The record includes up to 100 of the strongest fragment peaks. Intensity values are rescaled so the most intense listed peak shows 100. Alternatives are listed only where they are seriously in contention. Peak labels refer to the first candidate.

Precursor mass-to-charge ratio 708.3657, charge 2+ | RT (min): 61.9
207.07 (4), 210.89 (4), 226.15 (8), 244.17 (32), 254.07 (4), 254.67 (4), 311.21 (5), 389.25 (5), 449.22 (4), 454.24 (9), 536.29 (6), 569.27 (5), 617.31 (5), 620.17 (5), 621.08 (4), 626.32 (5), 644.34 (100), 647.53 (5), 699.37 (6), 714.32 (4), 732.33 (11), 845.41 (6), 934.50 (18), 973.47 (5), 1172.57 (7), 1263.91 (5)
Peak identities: 244.17 [y(2) +PK]; 934.50 [y(8)]; 536.29 [y(9)^2+ +H]; 569.27 [b(6)]; 732.33 [b(7) +Y]; 845.41 [b(8) +I]; 973.47 [b(9) +Q]; 1172.57 [b(11) +QA]; 226.15 [y(2)-H2O]; 714.32 [b(7)-H2O]; 699.37 [p-H2O^2+]
Proposed peptides:
1. GLSSHSYIQQAPK	near certain
PTMs: none; Calculated monoisotopic mass: 1414.7205 Da; Mass error: -2.6 ppm; Bond coverage: 7 of 12; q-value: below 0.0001; Protein match: SPOR domain-containing protein (CT1827, Q8KBG0); Position in protein: 365-377; Taxon: Chlorobaculum tepidum

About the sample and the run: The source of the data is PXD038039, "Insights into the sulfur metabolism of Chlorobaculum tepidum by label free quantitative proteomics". The sample derives from Chlorobaculum tepidum TLS. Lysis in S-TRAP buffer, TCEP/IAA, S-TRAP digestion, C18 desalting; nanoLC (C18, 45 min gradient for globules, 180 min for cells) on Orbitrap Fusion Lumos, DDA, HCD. Experimental condition: material: whole cell lysate; time: 40 hours post incubation. Digestion: trypsin. Fragmentation | HCD.